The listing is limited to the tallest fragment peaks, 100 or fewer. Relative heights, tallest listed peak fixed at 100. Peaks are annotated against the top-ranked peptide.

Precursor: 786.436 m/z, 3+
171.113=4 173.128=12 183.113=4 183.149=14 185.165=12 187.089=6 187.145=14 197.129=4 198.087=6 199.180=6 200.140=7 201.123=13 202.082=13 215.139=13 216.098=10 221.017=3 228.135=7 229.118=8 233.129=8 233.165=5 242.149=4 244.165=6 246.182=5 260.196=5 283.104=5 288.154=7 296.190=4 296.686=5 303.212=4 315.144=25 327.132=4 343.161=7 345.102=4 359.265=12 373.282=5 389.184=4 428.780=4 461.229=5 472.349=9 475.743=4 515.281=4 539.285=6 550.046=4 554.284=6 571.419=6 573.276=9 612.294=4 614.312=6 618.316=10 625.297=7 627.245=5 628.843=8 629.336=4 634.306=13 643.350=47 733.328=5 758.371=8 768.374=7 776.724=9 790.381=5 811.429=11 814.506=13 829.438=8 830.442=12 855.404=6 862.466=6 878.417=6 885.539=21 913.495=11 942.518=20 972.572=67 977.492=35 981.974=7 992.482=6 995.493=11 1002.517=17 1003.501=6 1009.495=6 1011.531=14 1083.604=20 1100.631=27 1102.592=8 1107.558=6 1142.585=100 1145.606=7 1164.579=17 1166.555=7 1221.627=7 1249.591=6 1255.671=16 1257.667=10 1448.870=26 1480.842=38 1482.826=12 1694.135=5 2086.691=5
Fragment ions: 246.182 (y2); 288.154 (int SIS); 343.161 (int DQV); 359.265 (y3); 472.349 (y4); 515.281 (b10++); 571.419 (y5); 612.294 (b6-NH3); 811.429 (b8-H2O); 814.506 (y7); 829.438 (b8); 885.539 (y8); 942.518 (b9); 972.572 (y9); 1083.604 (y10-NH3); 1100.631 (y10); 1257.667 (b12)
Proposed sequence: KVGNTELSISN[Deamidated]LQSADQVLLVK
Reliability: very likely
PTMs: deamidation on N11
Formula: C102H177N27O36
Theoretical neutral mass: 2356.2850 Da
Matched intensity: 23%
Bond coverage: 11 of 21
Measured neutral mass: 2356.286 Da
Residues the ladder does not order: K1-S8, N11-L12, D16-Q17, V21-K22

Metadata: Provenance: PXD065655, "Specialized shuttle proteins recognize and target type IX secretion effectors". The analysed material came from Flavobacterium johnsoniae. Conditions of this sample: strain: CJ1827 (streptomycin-resistant derivative of ATCC 17061); material: cell lysate; medium: Casitone Yeast Extract (CYE); extract: anti-GFP co-immunoprecipitation after DSSO cross-linking. Cleaved with trypsin. The data come from Q Exactive Plus. Note that fragments of known charge are reported as if singly charged.